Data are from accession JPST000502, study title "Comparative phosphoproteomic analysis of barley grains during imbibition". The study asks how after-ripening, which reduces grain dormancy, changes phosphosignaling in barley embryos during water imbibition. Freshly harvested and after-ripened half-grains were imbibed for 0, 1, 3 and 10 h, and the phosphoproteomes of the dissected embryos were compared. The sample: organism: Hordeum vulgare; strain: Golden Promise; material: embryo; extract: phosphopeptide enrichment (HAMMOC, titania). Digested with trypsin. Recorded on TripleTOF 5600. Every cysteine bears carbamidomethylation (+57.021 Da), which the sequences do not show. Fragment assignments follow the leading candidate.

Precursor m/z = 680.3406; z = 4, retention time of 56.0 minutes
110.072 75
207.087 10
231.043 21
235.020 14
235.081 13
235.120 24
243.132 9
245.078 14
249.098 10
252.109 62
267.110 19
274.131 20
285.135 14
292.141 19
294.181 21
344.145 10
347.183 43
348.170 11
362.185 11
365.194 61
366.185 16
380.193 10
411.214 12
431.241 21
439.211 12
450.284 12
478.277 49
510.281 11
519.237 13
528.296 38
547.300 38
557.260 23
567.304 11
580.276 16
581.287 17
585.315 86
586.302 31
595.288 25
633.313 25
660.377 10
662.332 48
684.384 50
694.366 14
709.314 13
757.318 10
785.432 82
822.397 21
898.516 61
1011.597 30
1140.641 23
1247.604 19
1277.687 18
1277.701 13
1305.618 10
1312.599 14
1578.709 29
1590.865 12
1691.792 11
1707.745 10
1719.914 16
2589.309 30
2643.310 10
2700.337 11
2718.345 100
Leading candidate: unassigned